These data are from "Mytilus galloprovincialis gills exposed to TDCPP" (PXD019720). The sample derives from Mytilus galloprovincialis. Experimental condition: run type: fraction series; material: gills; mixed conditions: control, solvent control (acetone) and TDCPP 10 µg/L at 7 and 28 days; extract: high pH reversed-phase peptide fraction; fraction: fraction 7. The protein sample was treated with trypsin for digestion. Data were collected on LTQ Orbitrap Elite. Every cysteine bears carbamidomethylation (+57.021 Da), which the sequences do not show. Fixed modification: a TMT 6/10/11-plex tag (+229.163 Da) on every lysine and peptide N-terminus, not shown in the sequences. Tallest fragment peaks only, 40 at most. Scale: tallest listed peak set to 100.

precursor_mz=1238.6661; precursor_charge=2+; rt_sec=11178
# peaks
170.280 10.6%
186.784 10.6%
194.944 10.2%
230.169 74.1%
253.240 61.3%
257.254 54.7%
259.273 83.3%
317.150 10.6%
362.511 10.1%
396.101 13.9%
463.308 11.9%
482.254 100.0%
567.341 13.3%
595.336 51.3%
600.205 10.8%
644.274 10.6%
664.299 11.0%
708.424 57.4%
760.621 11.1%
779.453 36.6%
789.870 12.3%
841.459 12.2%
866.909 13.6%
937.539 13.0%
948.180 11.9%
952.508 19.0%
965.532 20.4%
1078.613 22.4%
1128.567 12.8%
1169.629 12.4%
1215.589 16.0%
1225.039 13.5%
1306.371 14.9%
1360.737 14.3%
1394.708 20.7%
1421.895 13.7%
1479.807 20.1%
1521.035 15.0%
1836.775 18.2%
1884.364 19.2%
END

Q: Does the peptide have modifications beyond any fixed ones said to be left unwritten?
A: Nope.

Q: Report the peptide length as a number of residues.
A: Length: 17 residues.

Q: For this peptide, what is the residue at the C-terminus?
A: K = lysine.

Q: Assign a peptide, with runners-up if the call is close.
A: {"HDILAWLNDSIQTNYSK": "99%"}

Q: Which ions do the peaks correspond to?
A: cleaved tag (230.169) | y2 (463.308) | b2 (482.254) | a3 (567.341) | b3 (595.336) | b4 (708.424) | b5 (779.453) | y5 (841.459) | a6 (937.539) | y6-NH3 (952.508) | b6 (965.532) | b7 (1078.613) | y8 (1169.629) | b10 (1394.708)